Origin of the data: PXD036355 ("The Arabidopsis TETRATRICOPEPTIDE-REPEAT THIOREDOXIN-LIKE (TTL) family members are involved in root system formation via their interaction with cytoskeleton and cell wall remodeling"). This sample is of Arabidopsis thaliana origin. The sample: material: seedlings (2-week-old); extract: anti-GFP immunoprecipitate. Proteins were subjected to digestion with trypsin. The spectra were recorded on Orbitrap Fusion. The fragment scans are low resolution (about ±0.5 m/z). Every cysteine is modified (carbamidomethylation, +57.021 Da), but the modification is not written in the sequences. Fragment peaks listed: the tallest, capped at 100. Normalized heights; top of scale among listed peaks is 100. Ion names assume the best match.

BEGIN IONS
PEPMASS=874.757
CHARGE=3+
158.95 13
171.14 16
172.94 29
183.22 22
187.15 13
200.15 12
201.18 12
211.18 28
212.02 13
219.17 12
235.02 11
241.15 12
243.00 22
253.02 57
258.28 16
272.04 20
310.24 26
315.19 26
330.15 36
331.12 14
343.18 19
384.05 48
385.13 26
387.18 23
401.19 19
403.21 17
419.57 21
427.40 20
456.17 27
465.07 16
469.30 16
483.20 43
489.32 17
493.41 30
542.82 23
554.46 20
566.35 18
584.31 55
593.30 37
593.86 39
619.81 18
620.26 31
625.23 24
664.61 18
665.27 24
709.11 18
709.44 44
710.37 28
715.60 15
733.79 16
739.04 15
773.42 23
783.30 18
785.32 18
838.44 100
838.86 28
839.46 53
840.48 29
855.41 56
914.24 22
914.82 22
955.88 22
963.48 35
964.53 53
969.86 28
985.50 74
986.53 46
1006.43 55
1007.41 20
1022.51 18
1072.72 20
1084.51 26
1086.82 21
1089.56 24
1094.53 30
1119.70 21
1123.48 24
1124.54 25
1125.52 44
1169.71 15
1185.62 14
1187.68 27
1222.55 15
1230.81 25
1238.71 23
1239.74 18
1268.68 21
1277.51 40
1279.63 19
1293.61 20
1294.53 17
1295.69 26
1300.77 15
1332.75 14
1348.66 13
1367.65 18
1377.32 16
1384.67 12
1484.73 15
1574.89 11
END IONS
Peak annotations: 310.24: y2 +YK, 1125.52: y9, 1295.69: y11 +GI, 253.02: b2 +DH, 384.05: b3 +M, 483.20: b4 +V, 709.44: b6 +LL, 838.44: b7 +E, 985.50: b8 +F, 493.41: b8++, 1084.51: b9 +V, 542.82: b9++, 593.30: b10++ +T, 664.61: b12++ +AA, 1384.67: b13 +G, 1006.43: y8-H2O, 1348.66: y12-H2O, 619.81: y10++ or b11-H2O++, 1185.62: b10 or y21++, 1238.71: b22++ or y10, 986.53: b8 13C
Candidate peptides:
#1 DHMVLLEFVTAAGITH[Oxidation]GM[Oxidation]DELYK | 55%
Neutral mass: 2621.249 Da